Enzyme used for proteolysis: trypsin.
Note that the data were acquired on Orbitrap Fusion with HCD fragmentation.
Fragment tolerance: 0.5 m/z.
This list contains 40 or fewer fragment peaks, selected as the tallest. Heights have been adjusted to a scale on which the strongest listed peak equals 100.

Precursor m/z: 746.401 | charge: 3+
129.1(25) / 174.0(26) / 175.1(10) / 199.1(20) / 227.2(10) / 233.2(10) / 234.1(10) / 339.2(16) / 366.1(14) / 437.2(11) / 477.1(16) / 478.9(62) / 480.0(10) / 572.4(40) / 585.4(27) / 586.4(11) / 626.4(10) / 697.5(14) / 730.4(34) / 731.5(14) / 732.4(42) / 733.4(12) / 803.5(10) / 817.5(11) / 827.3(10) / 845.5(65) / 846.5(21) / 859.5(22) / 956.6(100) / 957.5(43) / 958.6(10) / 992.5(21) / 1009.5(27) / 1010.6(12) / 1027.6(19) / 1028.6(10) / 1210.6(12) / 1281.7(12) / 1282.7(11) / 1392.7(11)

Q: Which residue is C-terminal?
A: Residue: lysine (K).

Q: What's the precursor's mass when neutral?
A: It is 2236.181 Da, since (m/z − 1.00728) × 3 gives that value.

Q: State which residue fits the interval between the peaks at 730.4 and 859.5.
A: The spacing comes out at 129.1. That corresponds to glutamate (E), residue mass 129.0.

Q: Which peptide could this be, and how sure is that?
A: KEDLVFIFW(+31.99)APESAPLKSK - 0.90

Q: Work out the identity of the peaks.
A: y2 234.1 | y9^2 478.9 | y5 572.4 | b5 585.4 | b5 M+1 586.4 | y6-17 626.4 | y7 730.4 | y7 M+1 731.5 | b6 732.4 | b6 M+1 733.4 | y14^2 or b7-18 827.3 | b7 845.5 | b7 M+1 846.5 | y8 859.5 | y9 956.6 | y9 M+1 957.5 | b8 992.5 | y10 1027.6 | y10 M+1 1028.6 | b9 1210.6 | b10 1281.7 | b10 M+1 1282.7 | y12 1392.7